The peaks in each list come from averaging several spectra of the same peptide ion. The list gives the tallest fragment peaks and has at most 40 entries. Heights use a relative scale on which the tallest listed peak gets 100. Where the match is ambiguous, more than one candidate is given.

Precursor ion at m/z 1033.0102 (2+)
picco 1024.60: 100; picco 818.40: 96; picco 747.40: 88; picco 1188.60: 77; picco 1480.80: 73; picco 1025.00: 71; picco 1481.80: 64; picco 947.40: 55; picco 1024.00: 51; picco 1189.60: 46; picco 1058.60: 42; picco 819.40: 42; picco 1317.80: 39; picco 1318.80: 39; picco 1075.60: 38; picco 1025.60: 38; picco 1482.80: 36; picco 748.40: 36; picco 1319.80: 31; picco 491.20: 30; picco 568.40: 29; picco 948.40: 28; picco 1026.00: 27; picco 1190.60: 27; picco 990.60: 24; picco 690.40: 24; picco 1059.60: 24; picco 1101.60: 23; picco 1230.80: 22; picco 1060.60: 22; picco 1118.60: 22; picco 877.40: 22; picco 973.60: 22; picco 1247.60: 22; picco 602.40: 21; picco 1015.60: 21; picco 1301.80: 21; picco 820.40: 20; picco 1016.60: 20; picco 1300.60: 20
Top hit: KTQNIYELQEAGAQGVC(cam)R [almost certain, 99%]
Theoretical neutral mass: 2064.0058 Da
Order taken from the database: K1-I5, A13-Q14, G15-R18
Fragment matches: 491.20 -> y4 | 690.40 -> y6 +AQ | 747.40 -> y7 +G | 818.40 -> y8 +A | 947.40 -> y9 +E | 1075.60 -> y10 +Q | 1188.60 -> y11 +L | 1317.80 -> y12 +E | 1480.80 -> y13 +Y | 877.40 -> b7 | 990.60 -> b8 +L | 1118.60 -> b9 +Q | 1247.60 -> b10 +E | 602.40 -> y5-NH3 | 568.40 -> b5-NH3 | 973.60 -> b8-NH3 | 1101.60 -> b9-NH3 | 1230.80 -> b10-NH3 | 1301.80 -> b11-NH3 | 1300.60 -> b11-H2O or y12-NH3 | 1024.00 -> precursor-H2O^2 | 819.40 -> y8 iso1 | 948.40 -> y9 iso1 | 1189.60 -> y11 iso1 | 1481.80 -> y13 iso1

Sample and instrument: In terms of species, the sample is from Danio rerio. Precursor fragmentation: CID. Low-resolution MS/MS; allow 0.5 m/z on fragment masses.